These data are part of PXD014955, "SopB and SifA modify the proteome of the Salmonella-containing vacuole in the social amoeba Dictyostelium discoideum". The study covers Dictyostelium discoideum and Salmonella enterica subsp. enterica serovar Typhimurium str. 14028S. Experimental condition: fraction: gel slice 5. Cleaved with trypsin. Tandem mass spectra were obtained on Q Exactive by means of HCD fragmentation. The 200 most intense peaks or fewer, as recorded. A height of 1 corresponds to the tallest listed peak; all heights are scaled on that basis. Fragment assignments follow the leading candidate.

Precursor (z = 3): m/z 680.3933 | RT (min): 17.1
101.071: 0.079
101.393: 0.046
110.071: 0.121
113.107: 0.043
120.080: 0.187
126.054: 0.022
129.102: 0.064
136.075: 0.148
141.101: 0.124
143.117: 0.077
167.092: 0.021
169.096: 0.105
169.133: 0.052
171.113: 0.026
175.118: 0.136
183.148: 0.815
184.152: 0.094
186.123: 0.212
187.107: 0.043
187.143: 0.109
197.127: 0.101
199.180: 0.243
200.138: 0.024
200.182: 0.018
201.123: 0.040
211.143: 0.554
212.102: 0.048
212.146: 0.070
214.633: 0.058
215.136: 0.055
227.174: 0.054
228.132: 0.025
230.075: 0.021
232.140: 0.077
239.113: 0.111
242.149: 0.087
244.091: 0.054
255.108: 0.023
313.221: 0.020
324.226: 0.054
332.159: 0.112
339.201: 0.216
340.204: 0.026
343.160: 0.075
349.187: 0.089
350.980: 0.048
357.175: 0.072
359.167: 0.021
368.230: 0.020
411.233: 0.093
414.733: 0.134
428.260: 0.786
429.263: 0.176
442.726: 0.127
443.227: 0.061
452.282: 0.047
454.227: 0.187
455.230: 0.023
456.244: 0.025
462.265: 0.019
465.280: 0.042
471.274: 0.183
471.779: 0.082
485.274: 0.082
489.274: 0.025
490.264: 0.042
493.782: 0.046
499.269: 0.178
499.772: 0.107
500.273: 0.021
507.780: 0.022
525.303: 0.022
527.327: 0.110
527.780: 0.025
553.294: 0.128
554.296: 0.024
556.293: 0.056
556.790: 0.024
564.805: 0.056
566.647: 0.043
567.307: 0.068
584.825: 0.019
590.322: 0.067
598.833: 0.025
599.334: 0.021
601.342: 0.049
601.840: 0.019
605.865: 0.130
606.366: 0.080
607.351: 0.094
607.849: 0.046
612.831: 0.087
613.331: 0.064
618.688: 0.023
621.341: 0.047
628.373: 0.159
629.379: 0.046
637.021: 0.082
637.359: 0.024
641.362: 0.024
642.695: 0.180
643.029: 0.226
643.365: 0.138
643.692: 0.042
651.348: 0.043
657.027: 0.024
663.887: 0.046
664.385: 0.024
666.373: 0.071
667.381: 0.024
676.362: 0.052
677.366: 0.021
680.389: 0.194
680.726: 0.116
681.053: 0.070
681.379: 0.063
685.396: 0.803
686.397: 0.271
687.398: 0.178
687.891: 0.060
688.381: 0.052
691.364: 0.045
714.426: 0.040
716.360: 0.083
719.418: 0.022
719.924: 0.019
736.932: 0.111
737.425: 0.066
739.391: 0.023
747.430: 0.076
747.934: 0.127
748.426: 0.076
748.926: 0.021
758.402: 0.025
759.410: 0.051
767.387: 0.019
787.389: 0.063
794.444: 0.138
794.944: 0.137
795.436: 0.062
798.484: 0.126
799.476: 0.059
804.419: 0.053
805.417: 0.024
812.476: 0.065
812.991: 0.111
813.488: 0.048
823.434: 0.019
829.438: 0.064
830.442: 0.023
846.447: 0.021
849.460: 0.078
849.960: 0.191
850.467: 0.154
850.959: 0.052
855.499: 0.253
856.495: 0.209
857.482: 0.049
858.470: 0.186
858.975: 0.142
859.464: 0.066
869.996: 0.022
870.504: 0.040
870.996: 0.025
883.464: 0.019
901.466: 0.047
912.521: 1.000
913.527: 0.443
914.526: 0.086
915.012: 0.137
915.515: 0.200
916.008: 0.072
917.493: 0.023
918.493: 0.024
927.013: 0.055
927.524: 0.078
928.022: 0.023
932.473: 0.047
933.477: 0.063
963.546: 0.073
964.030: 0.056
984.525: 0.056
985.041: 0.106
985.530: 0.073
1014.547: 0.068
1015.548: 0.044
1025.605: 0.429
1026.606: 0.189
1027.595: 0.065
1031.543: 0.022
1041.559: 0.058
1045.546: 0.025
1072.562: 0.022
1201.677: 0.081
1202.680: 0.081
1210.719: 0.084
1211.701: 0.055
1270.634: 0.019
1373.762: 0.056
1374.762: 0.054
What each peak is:
101.071,imm. Q
136.075,imm. Y
143.117,int(IG-CO)
169.133,int(VP-CO)
171.113,int(IG)
175.118,y1
183.148,a2
184.152,a2 isotope
197.127,int(VP)
201.123,int(TV)
211.143,b2
212.146,b2 isotope
214.633,y4²⁺
228.132,int(IGG)
232.140,y2
242.149,int(LQ)
244.091,int(QD)
324.226,b3
339.201,int(PLQ)
340.204,int(PLQ) isotope
343.160,int(QDV)
349.187,int(YK(+57.02))
357.175,int(LQD)
411.233,y4-NH3
428.260,y4
429.263,y4 isotope
452.282,b4
454.227,int(PLQD)
455.230,int(PLQD) isotope
456.244,int(LQDV)
462.265,int(YK(+57.02)I)
499.269,b8-NH3²⁺
499.772,b8-NH3²⁺ isotope
500.273,b8-NH3²⁺ 2nd isotope
507.780,b8²⁺
527.327,y5
553.294,int(PLQDV)
554.296,int(PLQDV) isotope
567.307,b5
605.865,y12²⁺
606.366,y12²⁺ isotope
612.831,b11-NH3²⁺
613.331,b11-NH3²⁺ isotope
621.341,b11²⁺
628.373,y6
629.379,y6 isotope
642.695,y18³⁺
643.029,y18³⁺ isotope
643.365,y18³⁺ 2nd isotope
666.373,b6
667.381,b6 isotope
680.389,p³⁺
680.726,p³⁺ isotope
685.396,y7
686.397,y7 isotope
687.398,y7 2nd isotope
716.360,int(PLQDVY)
736.932,y14²⁺
794.444,y15²⁺
794.944,y15²⁺ isotope
798.484,y8
829.438,b7
830.442,b7 isotope
849.460,y16-H2O²⁺
849.960,y16-NH3²⁺
850.467,y16-NH3²⁺ isotope
855.499,y9
858.470,y16²⁺
858.975,y16²⁺ isotope
912.521,y10
913.527,y10 isotope
914.526,y10 2nd isotope
915.012,y17²⁺
915.515,y17²⁺ isotope
963.546,y18²⁺
1014.547,b8
1015.548,b8 isotope
1025.605,y11
1026.606,y11 isotope
1210.719,y12
Candidate: IPLQDVYK(+57.02)IGGIGTVPVGR
Match confidence: 90%
Modifications: carbamidomethylation on K8 | Precursor error: +0.3 ppm | Explained intensity: 64% | Observed mass: 2038.158 Da